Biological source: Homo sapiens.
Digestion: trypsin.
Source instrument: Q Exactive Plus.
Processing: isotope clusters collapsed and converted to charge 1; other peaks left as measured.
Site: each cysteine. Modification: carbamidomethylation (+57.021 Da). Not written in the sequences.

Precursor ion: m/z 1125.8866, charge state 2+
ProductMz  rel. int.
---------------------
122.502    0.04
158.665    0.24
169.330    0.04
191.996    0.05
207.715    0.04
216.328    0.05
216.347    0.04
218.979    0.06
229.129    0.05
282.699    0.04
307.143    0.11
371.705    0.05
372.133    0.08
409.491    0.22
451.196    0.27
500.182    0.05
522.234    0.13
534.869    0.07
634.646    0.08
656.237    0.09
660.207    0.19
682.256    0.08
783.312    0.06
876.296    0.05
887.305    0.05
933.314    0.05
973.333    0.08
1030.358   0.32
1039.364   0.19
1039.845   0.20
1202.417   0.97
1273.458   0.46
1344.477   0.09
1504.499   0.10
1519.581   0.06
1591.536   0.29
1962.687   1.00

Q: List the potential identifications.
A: [Acetyl]-MDPNCSCAAGDSCTCAGSCK [0.99]

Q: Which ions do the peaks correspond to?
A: y2 = 307.143 | int. PNC = 372.133 | y4 = 451.196 | b4 = 500.182 | y5 = 522.234 | b5 = 660.207 | y6 = 682.256 | y7 = 783.312 | y16^2 = 876.296 | y17^2 = 933.314 | y18-NH3^2 = 973.333 | y9 = 1030.358 | y19^2 = 1039.364 | y11 = 1202.417 | y12 = 1273.458 | y13 = 1344.477 | y14 = 1504.499 | y15 = 1591.536 | y18 = 1962.687

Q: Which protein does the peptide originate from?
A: Metallothionein-2 (MT2A, P02795), residues 1 to 20.